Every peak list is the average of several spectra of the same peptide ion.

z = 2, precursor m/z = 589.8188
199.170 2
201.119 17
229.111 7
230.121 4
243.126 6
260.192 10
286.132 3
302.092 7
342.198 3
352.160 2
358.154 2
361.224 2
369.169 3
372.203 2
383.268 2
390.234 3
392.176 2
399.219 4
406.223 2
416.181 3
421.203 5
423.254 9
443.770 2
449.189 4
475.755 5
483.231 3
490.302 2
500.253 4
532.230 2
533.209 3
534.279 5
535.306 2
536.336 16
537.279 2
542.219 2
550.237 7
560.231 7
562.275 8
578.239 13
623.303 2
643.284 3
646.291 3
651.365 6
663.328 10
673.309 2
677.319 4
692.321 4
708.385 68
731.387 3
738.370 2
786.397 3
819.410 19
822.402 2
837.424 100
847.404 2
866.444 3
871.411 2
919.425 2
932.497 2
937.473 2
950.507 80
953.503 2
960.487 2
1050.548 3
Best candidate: DLLEGDLYLK (very strong, 99%)
PTMs: none | Molecular formula: C54H87N11O18 | Backbone bonds with an ion: 7 of 9 | From protein: Phosphoenolpyruvate carboxylase 2 (PEP4, P51059) | Protein's organism: Zea mays | Residues whose order the peaks leave open: D1-L2, L9-K10
Assigned peaks:
| m/z | ion |
|---|---|
| 837.424 | y7 |
| 950.507 | y8 |
| 708.385 | y6 |
| 819.410 | y7-H2O |
| 201.119 | a2 |
| 536.336 | y4 |
| 260.192 | y2 |
| 423.254 | y3 |
| 229.111 | b2 |
| 302.092 | internal-EGD |
| 651.365 | y5 |
| 243.126 | internal-LE |
| 475.755 | y8++ |
| 342.198 | b3 |
| 643.284 | b6 |
| 390.234 | internal-LYL |
| 286.132 | internal-GDL |
| 392.176 | internal-DLY |
| 406.223 | y3-NH3 |
| 932.497 | y8-H2O |
| 919.425 | b8 |

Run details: Sample organism: Zea mays. Dissociation method: CID.